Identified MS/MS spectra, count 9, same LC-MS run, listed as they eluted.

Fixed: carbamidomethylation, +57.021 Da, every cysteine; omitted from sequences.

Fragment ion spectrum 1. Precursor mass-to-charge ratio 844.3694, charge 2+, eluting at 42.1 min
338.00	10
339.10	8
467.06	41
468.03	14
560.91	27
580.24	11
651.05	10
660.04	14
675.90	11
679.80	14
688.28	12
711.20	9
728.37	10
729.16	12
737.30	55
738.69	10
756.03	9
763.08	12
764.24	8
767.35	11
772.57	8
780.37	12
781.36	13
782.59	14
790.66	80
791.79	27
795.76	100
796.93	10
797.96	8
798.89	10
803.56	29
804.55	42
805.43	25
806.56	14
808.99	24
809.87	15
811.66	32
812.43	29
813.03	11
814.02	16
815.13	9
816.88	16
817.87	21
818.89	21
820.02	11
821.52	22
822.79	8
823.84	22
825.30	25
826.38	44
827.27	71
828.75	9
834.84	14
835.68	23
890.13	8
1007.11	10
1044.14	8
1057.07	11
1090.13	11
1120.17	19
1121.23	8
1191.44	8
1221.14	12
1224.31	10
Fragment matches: y2 +YR at 338.00 | y3 +E at 467.06 | y4 +I at 580.24 | y11 2+ at 737.30 | b7-H2O at 890.13 | y6 or b6 at 780.37 | parent-H2O 2+ at 835.68 | y3 isotope at 468.03
Sequence: TLEEM[+15.9949]CQEAIEYR
Probability correct: 0.90
Mods: oxidation on M5 | Intensity explained: 14% | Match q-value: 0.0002 | Observed mass: 1686.724 Da

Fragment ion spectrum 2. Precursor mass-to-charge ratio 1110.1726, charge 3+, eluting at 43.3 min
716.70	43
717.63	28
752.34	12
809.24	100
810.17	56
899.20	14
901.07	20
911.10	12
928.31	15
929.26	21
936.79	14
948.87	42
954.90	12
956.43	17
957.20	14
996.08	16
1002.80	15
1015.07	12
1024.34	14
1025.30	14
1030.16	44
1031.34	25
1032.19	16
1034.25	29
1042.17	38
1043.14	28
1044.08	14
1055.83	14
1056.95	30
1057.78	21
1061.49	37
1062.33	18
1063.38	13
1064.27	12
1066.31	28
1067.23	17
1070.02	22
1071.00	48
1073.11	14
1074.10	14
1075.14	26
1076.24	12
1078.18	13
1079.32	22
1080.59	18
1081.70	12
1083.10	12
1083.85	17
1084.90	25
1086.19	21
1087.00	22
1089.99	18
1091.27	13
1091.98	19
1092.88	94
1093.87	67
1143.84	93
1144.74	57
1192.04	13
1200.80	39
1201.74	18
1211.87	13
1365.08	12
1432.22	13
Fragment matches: y15 2+ at 809.24 | y18 2+ +DEE at 996.08 | y21 2+ +PQA at 1143.84 | y22 2+ +N at 1200.80 | y25 2+ +SQL at 1365.08 | b9 at 928.31 | b18 2+ at 948.87 | b20 2+ +PQ at 1061.49 | b23 2+ +VNS at 1211.87
Sequence: QAEAAESQLNPQADEENAPQVNSSVETETNK
Probability correct: 0.90
Mods: none | Intensity explained: 22% | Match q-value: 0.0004 | Observed mass: 3327.496 Da

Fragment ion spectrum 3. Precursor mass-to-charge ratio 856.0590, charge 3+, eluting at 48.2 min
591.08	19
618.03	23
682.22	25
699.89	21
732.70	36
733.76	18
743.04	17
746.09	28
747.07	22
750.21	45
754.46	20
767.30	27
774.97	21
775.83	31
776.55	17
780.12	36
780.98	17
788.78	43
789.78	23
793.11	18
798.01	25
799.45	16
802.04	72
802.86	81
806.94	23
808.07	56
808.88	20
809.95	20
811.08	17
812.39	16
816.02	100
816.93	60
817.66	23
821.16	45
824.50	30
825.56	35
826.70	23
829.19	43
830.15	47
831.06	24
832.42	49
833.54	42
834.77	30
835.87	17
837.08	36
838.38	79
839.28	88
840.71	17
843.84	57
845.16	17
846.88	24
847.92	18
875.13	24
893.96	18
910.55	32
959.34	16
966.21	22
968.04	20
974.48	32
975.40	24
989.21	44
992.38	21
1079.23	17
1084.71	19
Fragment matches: y13 2+ at 798.01 | b13 2+ at 732.70
Sequence: ATNIDDVDKTM[+15.9949]DEINEQTDNLR
Probability correct: 0.90
Mods: oxidation on M11 | Intensity explained: 3% | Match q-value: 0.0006 | Observed mass: 2565.155 Da

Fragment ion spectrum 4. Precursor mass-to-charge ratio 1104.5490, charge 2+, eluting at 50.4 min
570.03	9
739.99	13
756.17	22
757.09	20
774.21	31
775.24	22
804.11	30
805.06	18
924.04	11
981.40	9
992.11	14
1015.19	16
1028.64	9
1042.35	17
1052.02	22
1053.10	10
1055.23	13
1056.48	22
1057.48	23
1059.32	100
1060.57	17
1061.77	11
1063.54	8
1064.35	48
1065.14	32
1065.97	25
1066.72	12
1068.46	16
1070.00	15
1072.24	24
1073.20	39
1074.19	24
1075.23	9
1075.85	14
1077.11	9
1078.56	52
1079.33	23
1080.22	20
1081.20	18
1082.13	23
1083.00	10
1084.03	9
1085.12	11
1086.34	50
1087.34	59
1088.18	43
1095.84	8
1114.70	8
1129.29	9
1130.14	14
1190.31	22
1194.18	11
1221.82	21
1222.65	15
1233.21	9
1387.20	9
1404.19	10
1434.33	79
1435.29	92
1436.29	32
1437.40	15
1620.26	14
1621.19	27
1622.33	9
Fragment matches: y8 at 804.11 | y10 +ST at 992.11 | y16 at 1434.33 | y20 2+ at 924.04 | b7 at 774.21 | b10 +PGS at 1015.19 | b11 +G at 1072.24 | b12 +G at 1129.29 | b5-H2O at 570.03 | b7-H2O at 756.17 | y8 isotope at 805.06
Sequence: M[+15.9949]TLLLGEPGSGGSSTPSM[+15.9949]VGAVK
Probability correct: 0.90
Mods: oxidation on M1 and oxidation on M18 | Intensity explained: 18% | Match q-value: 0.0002 | Observed mass: 2207.083 Da

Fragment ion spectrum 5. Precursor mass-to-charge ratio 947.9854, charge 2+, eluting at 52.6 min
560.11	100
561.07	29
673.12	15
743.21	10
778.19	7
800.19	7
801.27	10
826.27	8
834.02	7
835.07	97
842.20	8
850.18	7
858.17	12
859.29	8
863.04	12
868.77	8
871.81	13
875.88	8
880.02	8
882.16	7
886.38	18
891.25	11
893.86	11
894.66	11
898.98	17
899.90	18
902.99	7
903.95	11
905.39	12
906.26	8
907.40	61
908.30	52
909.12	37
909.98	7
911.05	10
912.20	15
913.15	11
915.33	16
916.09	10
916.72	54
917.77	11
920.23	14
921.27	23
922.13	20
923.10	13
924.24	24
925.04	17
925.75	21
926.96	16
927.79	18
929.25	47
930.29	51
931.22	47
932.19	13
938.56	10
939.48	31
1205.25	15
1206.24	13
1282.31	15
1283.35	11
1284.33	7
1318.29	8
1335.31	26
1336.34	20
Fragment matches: y5 at 560.11 | y6 +I at 673.12 | y8 +NV at 886.38 | y5 isotope at 561.07
Sequence: QQGAVEGPLENVIPSNSR
Probability correct: 0.90
Mods: none | Intensity explained: 13% | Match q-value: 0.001 | Observed mass: 1893.956 Da

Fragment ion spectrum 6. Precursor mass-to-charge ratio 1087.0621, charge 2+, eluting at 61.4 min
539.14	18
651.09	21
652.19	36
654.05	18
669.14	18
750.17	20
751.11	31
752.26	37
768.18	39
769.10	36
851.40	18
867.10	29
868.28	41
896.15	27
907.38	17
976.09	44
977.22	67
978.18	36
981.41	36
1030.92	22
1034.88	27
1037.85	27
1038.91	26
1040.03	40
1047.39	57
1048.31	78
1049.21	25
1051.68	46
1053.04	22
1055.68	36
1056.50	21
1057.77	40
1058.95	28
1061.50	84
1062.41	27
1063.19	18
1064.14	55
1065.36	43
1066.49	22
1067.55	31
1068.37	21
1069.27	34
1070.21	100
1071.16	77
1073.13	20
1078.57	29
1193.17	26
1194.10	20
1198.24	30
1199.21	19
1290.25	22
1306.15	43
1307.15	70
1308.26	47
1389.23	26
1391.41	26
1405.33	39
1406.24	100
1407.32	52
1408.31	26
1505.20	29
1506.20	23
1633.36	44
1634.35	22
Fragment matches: y8 at 976.09 | y11 +NTD at 1306.15 | y12 +V at 1405.33 | b7 at 669.14 | b8 +V at 768.18 | b9 +V at 867.10 | y9-H2O at 1073.13 | b8-NH3 at 751.11 | y5 or b7-H2O at 651.09 | y6 or b8-H2O at 750.17 | b10 or y18 2+ at 981.41 | parent-NH3 2+ at 1078.57
Sequence: LVNDVGAVVNTDPEVNNYLK
Probability correct: 0.90
Mods: none | Intensity explained: 16% | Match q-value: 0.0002 | Observed mass: 2172.110 Da

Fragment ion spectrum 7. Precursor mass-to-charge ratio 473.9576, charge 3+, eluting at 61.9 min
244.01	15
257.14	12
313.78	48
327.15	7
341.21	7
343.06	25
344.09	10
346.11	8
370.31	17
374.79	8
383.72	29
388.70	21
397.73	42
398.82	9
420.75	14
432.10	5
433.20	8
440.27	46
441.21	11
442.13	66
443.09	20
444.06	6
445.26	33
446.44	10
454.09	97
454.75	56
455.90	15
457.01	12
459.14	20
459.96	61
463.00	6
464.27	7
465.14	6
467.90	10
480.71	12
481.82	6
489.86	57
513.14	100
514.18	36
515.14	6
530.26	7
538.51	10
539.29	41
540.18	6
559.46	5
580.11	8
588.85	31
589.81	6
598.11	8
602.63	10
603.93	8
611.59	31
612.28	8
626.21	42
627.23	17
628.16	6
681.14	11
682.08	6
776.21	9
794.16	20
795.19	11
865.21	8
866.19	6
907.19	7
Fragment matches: y2 +PK at 244.01 | y3 +V at 343.06 | y4 +V at 442.13 | y5 +A at 513.14 | y5 2+ at 257.14 | y6 +L at 626.21 | y6 2+ at 313.78 | y7 2+ +L at 370.31 | y8 2+ +T at 420.75 | y11 2+ +HLI at 602.63 | b5 at 580.11 | b6 +T at 681.14 | b6 2+ at 341.21 | b7 +L at 794.16 | b7 2+ at 397.73 | b8 2+ +L at 454.09 | b9 2+ +A at 489.86 | b10 2+ +V at 539.29 | b11 2+ +V at 588.85 | b7-H2O 2+ at 388.70 | b9-H2O 2+ at 480.71 | b10-H2O 2+ at 530.26 | b8-H2O 2+ or y12 3+ at 445.26 | parent-H2O 3+ at 467.90 | y4 isotope at 443.09 | y5 isotope at 514.18 | y6 isotope at 627.23 | b6 isotope at 682.08 | b7 isotope at 795.19
Sequence: SEHLITLLAVVPK
Probability correct: 0.99
Mods: none | Intensity explained: 64% | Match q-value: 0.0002 | Observed mass: 1418.851 Da

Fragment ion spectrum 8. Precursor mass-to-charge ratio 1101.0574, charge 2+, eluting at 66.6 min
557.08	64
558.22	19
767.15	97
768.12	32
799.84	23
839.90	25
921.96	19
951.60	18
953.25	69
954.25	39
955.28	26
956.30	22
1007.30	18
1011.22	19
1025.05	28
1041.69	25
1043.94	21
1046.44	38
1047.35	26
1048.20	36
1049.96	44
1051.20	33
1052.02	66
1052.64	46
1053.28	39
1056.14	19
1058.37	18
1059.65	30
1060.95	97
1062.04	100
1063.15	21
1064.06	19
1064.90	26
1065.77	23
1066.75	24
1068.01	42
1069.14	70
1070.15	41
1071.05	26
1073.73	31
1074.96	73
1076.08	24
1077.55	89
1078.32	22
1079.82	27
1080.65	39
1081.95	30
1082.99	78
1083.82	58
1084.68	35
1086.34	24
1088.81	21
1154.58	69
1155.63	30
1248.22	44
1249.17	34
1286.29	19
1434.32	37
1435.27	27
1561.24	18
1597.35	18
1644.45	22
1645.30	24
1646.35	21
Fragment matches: y6 at 557.08 | y8 +PI at 767.15 | y9 +W at 953.25 | b8 at 921.96 | b9 +Q at 1049.96 | b11 +VV at 1248.22 | b12 +W at 1434.32 | b14 +PI at 1644.45 | y6 isotope at 558.22 | y8 isotope at 768.12 | y9 isotope at 954.25 | b11 isotope at 1249.17 | b12 isotope at 1435.27 | b14 isotope at 1645.30
Sequence: M[+15.9949]EISQGPYQVVWPIPAGANK
Probability correct: 0.90
Mods: oxidation on M1 | Intensity explained: 24% | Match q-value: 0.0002 | Observed mass: 2200.100 Da

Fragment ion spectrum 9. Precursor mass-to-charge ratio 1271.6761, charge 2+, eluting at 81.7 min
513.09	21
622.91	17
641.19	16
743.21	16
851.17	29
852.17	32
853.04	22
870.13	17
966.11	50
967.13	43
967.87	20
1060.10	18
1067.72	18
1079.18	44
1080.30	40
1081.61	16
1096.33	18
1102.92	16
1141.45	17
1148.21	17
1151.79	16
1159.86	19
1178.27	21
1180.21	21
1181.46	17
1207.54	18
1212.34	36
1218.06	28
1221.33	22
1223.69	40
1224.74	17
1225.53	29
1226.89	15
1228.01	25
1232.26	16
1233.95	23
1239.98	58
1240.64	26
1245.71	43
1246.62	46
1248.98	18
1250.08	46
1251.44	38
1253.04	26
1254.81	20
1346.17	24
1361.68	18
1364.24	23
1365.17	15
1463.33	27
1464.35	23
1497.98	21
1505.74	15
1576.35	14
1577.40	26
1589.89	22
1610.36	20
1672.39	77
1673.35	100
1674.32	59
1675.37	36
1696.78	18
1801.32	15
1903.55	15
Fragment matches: y7 at 851.17 | y8 +D at 966.11 | y9 +I at 1079.18 | y10 +V at 1178.27 | b6 at 513.09 | b7 +Q at 641.19 | b9 +TQ at 870.13 | y11-NH3 at 1232.26 | b7-H2O at 622.91 | b9-H2O at 852.17
Sequence: AAVSALQTQPIVNAVIDGDDIIYR
Probability correct: 0.90
Mods: none | Intensity explained: 15% | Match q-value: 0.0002 | Observed mass: 2541.338 Da

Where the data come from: Proteolytic enzyme: trypsin. The experiment used CID for fragmentation. MS2 resolution: low (0.5 m/z tolerance).